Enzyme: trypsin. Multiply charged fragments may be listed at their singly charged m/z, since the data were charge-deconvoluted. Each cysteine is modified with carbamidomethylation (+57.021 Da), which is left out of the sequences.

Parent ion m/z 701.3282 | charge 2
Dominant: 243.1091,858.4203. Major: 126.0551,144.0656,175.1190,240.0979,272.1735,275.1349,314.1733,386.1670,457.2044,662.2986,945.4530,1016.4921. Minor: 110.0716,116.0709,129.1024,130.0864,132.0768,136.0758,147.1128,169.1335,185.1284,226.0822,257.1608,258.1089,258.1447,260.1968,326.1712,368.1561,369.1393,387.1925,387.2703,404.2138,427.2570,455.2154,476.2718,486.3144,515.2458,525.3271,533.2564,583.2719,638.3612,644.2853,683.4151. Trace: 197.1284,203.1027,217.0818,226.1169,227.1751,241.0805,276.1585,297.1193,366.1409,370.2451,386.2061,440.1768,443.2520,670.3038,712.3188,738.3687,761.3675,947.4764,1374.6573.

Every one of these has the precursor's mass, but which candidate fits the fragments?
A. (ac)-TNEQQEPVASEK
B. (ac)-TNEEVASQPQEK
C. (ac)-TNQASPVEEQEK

C

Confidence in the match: almost certain, 99%
Matched peaks: 858.4203 is y7 | 243.1091 is int. NQ | 945.4530 is y8 | 240.0979 is b2-18 | 1016.4921 is y9 | 144.0656 is b1 | 662.2986 is y5 | 386.1670 is b3 | 457.2044 is b4 | 129.1024 is y1-18 | 533.2564 is y4 | 258.1089 is b2 | 147.1128 is y1 | 369.1393 is b3-17 | 404.2138 is y3 | 326.1712 is int. PVE | 368.1561 is b3-18 | 515.2458 is y4-18 | 116.0709 is a1 | 169.1335 is int. PV-28 | 455.2154 is int. PVEE | 130.0864 is y1-17 | 644.2853 is y5-18 | 583.2719 is int. PVEEQ | 258.1447 is y2-18 | 761.3675 is y6 | 197.1284 is int. PV | 386.2061 is y3-18 | 712.3188 is int. PVEEQE | 440.1768 is b4-17 | 276.1585 is y2 | 241.0805 is b2-17